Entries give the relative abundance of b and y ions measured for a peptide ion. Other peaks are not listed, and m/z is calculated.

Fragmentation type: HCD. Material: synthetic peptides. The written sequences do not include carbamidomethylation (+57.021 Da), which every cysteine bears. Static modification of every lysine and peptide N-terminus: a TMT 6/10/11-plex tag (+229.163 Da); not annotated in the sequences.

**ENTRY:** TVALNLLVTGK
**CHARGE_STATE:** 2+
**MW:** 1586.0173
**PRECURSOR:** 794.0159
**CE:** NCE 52
(331.218 1000) b(1)
(376.276 100) y(1)
(430.286 600) b(2)
(433.297 130) y(2)
(501.323 600) b(3)
(534.345 100) y(3)
(614.407 200) b(4)
(633.413 40) y(4)
(728.450 240) b(5)
(841.534 40) b(6)
//

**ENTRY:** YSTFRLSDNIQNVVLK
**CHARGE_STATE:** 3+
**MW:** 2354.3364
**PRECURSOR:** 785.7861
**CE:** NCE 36
(376.276 654) y(1)
(393.234 115) b(1)
(401.273 38) y(5)^2
(442.745 77) b(5)^2
(480.266 38) b(2)
(489.360 692) y(2)
(581.313 77) b(3)
(588.428 692) y(3)
(600.317 1000) b(8)^2
(657.338 269) b(9)^2
(687.497 231) y(4)
(713.880 154) b(10)^2
(728.382 77) b(4)
(777.909 346) b(11)^2
(801.540 346) y(5)
(834.931 731) b(12)^2
(884.483 461) b(5)
(929.598 154) y(6)
(933.999 269) b(14)^2
(982.062 115) y(15)^2
(990.541 77) b(15)^2
(1156.725 269) y(8)
(1199.626 115) b(8)
(1313.669 77) b(9)
(1426.753 38) b(10)
//

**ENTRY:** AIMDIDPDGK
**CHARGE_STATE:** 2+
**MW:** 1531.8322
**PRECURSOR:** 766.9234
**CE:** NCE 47
(301.207 1000) b(1)
(376.276 90) y(1)
(414.291 330) b(2)
(433.297 510) y(2)
(545.332 80) b(3)
(548.324 40) y(3)
(645.377 220) y(4)
(660.359 320) b(4)
(888.470 40) b(6)
//

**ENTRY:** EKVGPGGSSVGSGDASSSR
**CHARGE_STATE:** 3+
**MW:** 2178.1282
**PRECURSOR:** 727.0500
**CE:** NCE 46
(175.119 390) y(1)
(262.151 90) y(2)
(349.183 70) y(3)
(358.739 240) b(2)^2
(359.213 330) b(1)
(408.273 120) b(3)^2
(436.215 100) y(4)
(436.784 270) b(4)^2
(485.310 30) b(5)^2
(507.252 1000) y(5)
(513.821 140) b(6)^2
(542.332 200) b(7)^2
(585.848 270) b(8)^2
(622.279 50) y(6)
(629.364 250) b(9)^2
(678.898 40) b(10)^2
(679.301 80) y(7)
(707.409 80) b(11)^2
(716.471 190) b(2)
(750.925 20) b(12)^2
(766.333 80) y(8)
(815.539 70) b(3)
(823.354 300) y(9)
(836.949 80) b(14)^2
(872.561 80) b(4)
(922.422 80) y(10)
(1009.454 70) y(11)
(1026.635 20) b(6)
(1096.487 40) y(12)
(1170.688 30) b(8)
(1210.529 50) y(14)
(1257.720 20) b(9)
(1307.582 70) y(15)
(1364.604 110) y(16)
(1463.672 50) y(17)
//

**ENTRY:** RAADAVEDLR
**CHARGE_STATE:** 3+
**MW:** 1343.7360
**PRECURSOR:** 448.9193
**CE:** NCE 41
(175.119 380) y(1)
(193.639 80) b(1)^2
(229.158 50) b(2)^2
(264.676 40) b(3)^2
(288.203 1000) y(2)
(322.190 780) b(4)^2
(357.708 170) b(5)^2
(386.271 20) b(1)
(403.230 50) y(3)
(407.243 80) b(6)^2
(457.308 10) b(2)
(471.764 90) b(7)^2
(528.346 30) b(3)
(529.277 120) b(8)^2
(532.273 90) y(4)
(631.341 50) y(5)
(643.372 240) b(4)
(702.378 90) y(6)
(714.410 140) b(5)
(813.478 40) b(6)
(817.405 20) y(7)
(888.442 10) y(8)
(942.521 10) b(7)
(959.479 30) y(9)
(1057.548 10) b(8)
//

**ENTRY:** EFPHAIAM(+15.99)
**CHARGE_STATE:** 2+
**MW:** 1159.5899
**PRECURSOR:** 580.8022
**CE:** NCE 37
(166.053 100) y(1)
(237.090 120) y(2)
(350.174 10) y(3)
(359.213 80) b(1)
(370.700 1000) b(4)^2
(406.219 400) b(5)^2
(462.761 50) b(6)^2
(498.279 20) b(7)^2
(506.281 580) b(2)
(603.334 260) b(3)
(740.393 160) b(4)
(811.430 90) b(5)
(924.514 20) b(6)
//

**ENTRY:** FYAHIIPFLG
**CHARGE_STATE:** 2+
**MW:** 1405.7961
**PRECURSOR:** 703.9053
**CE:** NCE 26
(189.123 20) y(2)
(336.192 30) y(3)
(431.245 310) b(5)^2
(433.245 720) y(4)
(487.787 250) b(6)^2
(536.313 40) b(7)^2
(540.302 20) b(2)
(546.329 60) y(5)
(609.847 160) b(8)^2
(611.339 70) b(3)
(666.389 100) b(9)^2
(748.398 210) b(4)
(861.482 370) b(5)
(974.566 1000) b(6)
//

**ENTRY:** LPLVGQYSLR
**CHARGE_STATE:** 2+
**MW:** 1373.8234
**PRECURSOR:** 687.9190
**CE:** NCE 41
(175.119 310) y(1)
(288.203 50) y(2)
(343.254 540) b(1)
(375.235 40) y(3)
(440.307 50) b(2)
(538.298 50) y(4)
(553.391 200) b(3)
(652.460 140) b(4)
(666.357 20) y(5)
(709.481 70) b(5)
(723.378 160) y(6)
(822.447 150) y(7)
(837.540 110) b(6)
(935.531 90) y(8)
(1000.603 20) b(7)
(1032.584 1000) y(9)
(1087.635 20) b(8)
//

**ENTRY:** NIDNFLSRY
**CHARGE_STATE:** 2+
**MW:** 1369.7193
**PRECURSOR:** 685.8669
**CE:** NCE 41
(182.081 30) y(1)
(338.182 50) y(2)
(344.213 350) b(1)
(425.214 70) y(3)
(457.297 160) b(2)
(538.298 40) y(4)
(572.324 600) b(3)
(595.330 60) b(8)^2
(685.367 90) y(5)
(686.367 1000) b(4)
(799.410 510) y(6)
(833.435 410) b(5)
(914.437 90) y(7)
(946.520 90) b(6)
(1027.521 70) y(8)
(1033.552 90) b(7)
//

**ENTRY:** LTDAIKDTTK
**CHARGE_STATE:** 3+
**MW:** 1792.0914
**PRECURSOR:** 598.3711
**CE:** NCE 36
(343.254 330) b(1)
(376.276 340) y(1)
(444.302 100) b(2)
(477.323 150) y(2)
(525.832 180) y(5)^2
(550.858 120) b(6)^2
(559.329 790) b(3)
(578.371 560) y(3)
(582.374 100) y(6)^2
(608.371 740) b(7)^2
(617.892 1000) y(7)^2
(630.366 180) b(4)
(658.895 70) b(8)^2
(675.406 170) y(8)^2
(693.398 240) y(4)
(709.419 90) b(9)^2
(725.930 510) y(9)^2
(743.450 140) b(5)
(1050.656 30) y(5)
//

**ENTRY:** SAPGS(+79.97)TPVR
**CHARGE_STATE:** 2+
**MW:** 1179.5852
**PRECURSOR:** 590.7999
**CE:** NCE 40
(175.119 280) y(1)
(274.187 10) y(2)
(317.202 110) b(1)
(371.240 60) y(3)
(388.239 180) b(2)
(472.288 50) y(4)
(542.314 1000) b(4)
//

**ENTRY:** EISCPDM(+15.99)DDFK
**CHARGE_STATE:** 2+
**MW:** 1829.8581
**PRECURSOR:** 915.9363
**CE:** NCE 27
(359.213 520) b(1)
(376.276 220) y(1)
(472.297 450) b(2)
(523.344 1000) y(2)
(556.760 40) y(7)^2
(559.329 240) b(3)
(636.776 30) y(8)^2
(638.371 390) y(3)
(719.360 420) b(4)
(753.398 60) y(4)
(900.433 200) y(5)
(931.439 350) b(6)
(1015.460 20) y(6)
(1112.513 150) y(7)
(1193.502 60) b(8)
(1272.544 30) y(8)
(1308.529 110) b(9)
(1359.576 60) y(9)
(1455.597 20) b(10)
(1472.660 30) y(10)
//

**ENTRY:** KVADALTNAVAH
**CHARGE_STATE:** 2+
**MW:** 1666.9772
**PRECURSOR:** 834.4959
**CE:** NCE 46
(156.077 1000) y(1)
(227.114 300) y(2)
(326.182 20) y(3)
(528.845 230) b(6)^2
(579.368 90) b(7)^2
(587.428 250) b(1)
(636.390 90) b(8)^2
(686.497 80) b(2)
(757.534 50) b(3)
(872.561 360) b(4)
(943.598 110) b(5)
(1056.682 40) b(6)
(1157.729 20) b(7)
(1271.772 40) b(8)
//